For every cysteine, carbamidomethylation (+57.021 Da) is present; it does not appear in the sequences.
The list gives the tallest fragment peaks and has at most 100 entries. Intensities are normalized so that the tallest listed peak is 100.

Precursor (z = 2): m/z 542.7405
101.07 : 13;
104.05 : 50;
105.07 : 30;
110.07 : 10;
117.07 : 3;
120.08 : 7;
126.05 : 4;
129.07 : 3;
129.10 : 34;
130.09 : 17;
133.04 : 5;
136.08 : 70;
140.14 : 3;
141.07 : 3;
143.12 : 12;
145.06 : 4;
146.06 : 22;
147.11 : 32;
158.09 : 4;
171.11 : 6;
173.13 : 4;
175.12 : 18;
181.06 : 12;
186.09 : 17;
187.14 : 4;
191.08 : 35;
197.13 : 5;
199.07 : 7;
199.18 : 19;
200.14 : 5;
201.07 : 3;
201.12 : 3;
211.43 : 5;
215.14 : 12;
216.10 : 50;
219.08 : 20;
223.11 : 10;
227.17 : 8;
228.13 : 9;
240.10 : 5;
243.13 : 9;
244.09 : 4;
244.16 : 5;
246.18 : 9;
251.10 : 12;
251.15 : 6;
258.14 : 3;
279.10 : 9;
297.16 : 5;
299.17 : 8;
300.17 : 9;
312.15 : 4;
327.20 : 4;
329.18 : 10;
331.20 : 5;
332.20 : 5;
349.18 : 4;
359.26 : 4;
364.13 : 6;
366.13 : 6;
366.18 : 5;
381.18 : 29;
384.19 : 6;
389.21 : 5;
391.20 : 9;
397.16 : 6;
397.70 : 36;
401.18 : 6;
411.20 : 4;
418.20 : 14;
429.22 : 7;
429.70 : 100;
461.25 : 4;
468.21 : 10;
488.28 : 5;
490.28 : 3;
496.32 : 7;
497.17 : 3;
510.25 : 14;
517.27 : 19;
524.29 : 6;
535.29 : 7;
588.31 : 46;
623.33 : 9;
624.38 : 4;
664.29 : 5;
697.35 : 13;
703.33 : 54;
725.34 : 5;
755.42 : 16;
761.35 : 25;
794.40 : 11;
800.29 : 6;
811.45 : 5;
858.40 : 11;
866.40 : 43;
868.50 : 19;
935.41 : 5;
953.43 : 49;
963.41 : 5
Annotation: 175.12: y1 +R, 418.20: y3 +NE, 517.27: y4 +V, 588.31: y5 +A, 703.33: y6 +D, 866.40: y7 +Y, 953.43: y8 +S, 219.08: b2 +MS, 497.17: b4 +YD, 158.09: y1-NH3, 401.18: y3-NH3, 935.41: y8-H2O, 201.07: b2-H2O, 364.13: b3-H2O, 191.08: a2, 366.13: SYD internal, 104.05: immonium M, 136.08: immonium Y
Top candidate: MSYDAVNER
How sure: confident, 99%
PTMs: none
Molecular formula: C44H69N13O17S
Theoretical neutral mass: 1083.4655 Da
Matched intensity: 34%
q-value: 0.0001
From protein: Mammalian ependymin-related protein 1-like (LOC116299597, A0A6P8IDB8)
Position in protein: 53-61
Measured neutral mass: 1083.466 Da
Order taken from the database: N7-E8

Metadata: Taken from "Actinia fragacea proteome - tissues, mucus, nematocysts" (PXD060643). This sample is of Actinia fragacea origin. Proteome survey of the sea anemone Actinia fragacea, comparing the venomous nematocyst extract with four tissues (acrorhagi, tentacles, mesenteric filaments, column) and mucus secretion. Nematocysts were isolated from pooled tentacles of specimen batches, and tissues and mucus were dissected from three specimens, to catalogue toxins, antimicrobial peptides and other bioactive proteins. Recorded for this sample: material: nematocysts; extract: SDT buffer protein extract, trypsin digest. enzyme=trypsin. Which instrument? Q Exactive HF.